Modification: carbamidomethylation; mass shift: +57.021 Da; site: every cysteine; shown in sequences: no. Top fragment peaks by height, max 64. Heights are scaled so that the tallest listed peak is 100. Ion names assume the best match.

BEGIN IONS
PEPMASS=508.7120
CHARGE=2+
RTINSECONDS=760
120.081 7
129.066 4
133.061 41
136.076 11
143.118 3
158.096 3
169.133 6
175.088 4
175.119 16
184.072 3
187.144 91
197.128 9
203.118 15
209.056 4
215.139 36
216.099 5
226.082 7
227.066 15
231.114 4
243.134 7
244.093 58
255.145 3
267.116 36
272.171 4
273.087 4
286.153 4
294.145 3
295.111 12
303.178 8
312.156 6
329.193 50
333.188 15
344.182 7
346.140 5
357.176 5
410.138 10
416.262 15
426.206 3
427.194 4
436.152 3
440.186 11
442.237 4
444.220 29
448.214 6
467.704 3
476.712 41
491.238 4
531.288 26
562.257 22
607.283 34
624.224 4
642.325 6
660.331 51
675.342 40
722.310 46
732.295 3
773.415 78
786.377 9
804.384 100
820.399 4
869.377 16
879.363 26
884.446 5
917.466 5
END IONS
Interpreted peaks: immonium F 120.081; immonium Y 136.076; y1 175.119; b2-CH4SO 231.114; y2-NH3 255.145; a2 267.116; y2 272.171; b2 295.111; y3 329.193; b3-CH4SO 346.140; b3 410.138; y4-H2O 426.206; y4-NH3 427.194; y4 444.220; p-CH4SO^2 476.712; y5 607.283; y6 722.310; y7 869.377
Proposed sequence: M(ox)FDYN(deam)GPR, near certain, 99%
Modified residues: oxidation on M1 and deamidation on N5
Theoretical neutral mass: 1015.4069 Da
Matched intensity: 30%
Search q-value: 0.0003
Observed mass: 1015.409 Da

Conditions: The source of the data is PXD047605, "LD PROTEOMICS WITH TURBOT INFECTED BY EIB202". Sample: Scophthalmus maximus. Recorded for this sample: material: liver lipid droplets; time: 48 hours post-injection; treatment: PBS injection (control). The protein sample was treated with trypsin for digestion. Measured on Q Exactive HF (HCD).